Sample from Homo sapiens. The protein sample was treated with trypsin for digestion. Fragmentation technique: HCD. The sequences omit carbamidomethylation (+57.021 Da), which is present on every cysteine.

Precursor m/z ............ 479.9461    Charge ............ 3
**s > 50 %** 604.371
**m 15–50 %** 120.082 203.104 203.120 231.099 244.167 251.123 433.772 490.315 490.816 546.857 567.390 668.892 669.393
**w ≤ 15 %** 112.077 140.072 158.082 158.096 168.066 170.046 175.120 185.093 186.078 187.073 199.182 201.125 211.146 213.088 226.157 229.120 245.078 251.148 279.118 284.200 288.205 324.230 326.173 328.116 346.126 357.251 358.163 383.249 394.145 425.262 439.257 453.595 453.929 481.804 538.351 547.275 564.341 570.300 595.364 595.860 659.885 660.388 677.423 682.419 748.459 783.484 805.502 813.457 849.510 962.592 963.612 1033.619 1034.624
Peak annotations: 175.120 [y1 +R], 288.205 [y2 +L], 425.262 [y3 +H], 383.249 [y6^2 +AIR], 433.772 [y7^2 +T], 490.315 [y8^2 +I], 546.857 [y9^2 +I], 604.371 [y10^2 +D], 668.892 [y11^2 +E], 231.099 [b2 +TE], 346.126 [b3 +D], 564.341 [y4-NH3], 677.423 [y5-NH3], 748.459 [y6-NH3], 849.510 [y7-NH3], 962.592 [y8-NH3], 481.804 [y8-NH3^2], 595.364 [y10-H2O^2], 595.860 [y10-NH3^2], 659.885 [y11-H2O^2], 213.088 [b2-H2O], 328.116 [b3-H2O], 203.104 [a2], 201.125 [internal DI-CO], 229.120 [internal DI], 245.078 [internal ED], 358.163 [internal EDI], 490.816 [y8^2 M+1], 660.388 [y11-H2O^2 M+1], 669.393 [y11^2 M+1]
Leading candidate: TEDIITAIRHLR - confident
Modifications: none; Chemical formula: C62H108N20O19; Theoretical neutral mass: 1436.8100 Da; Precursor error: +4.5 ppm; Share of listed intensity explained: 67%; From protein: 4-hydroxyphenylpyruvate dioxygenase (HPD, P32754); Position in protein: 271-282; Organism: Homo sapiens